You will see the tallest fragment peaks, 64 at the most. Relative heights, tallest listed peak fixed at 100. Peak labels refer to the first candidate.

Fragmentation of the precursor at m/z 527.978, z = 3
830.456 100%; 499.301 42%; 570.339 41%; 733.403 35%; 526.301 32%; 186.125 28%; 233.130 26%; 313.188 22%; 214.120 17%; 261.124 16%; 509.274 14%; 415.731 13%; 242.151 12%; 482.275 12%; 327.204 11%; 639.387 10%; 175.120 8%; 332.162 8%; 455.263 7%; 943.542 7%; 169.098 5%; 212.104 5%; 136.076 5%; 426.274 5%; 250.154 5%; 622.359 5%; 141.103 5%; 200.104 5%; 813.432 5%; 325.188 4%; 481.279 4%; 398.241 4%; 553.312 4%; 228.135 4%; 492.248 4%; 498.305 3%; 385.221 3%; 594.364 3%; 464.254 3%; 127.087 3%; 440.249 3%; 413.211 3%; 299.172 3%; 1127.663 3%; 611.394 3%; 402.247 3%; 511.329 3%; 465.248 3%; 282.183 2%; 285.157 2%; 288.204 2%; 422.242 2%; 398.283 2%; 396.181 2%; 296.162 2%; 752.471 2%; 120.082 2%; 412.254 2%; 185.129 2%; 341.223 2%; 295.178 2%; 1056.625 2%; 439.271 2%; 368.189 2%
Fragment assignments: {"y1 +R": 175.120, "y2 +L": 288.204, "y3 +N": 402.247, "y4 +P": 499.301, "y4^2+": 250.154, "y5 +A": 570.339, "y6 +Y": 733.403, "y7 +P": 830.456, "y7^2+": 415.731, "y8 +I": 943.542, "y9 +I": 1056.625, "y10 +A": 1127.663, "b2 +NV": 214.120, "b3 +L": 327.204, "b4 +Q": 455.263, "b5 +A": 526.301, "b6 +I": 639.387, "b7 +I": 752.471, "y3-17": 385.221, "y4-17": 482.275, "y5-17": 553.312, "y7-17": 813.432, "b5-17": 509.274, "b6-17": 622.359, "a2": 186.125, "a5": 498.305, "a6": 611.394, "internal AP-28": 141.103, "internal AP": 169.098, "internal AI": 185.129, "internal QA": 200.104, "internal PN": 212.104, "internal NL": 228.135, "internal PY-28": 233.130, "internal LQ": 242.151, "internal PY": 261.124, "internal LQA": 313.188, "internal PNL": 325.188, "internal PYA": 332.162, "internal VLQ": 341.223, "internal LQAI": 426.274, "Imm-Y": 136.076}
Assignment: NVLQAIIPYAPNLR
Probability: 99%
Mods: none | Elemental formula: C73H120N20O19 | Cleavages seen: 12 of 13 | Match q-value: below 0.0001 | Neutral mass: 1580.912 Da | Order not fixed by the main ion series: N1-V2

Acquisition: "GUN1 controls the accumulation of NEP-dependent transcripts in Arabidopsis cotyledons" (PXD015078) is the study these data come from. The sample is from Arabidopsis thaliana. Experimental condition: strain: Col-0; genotype: wild type; material: seedlings (cotyledons); treatment: none (no lincomycin); time: 6 days after sowing; extract: soluble protein fraction. The digesting enzyme was trypsin. The measurements were made on Q Exactive.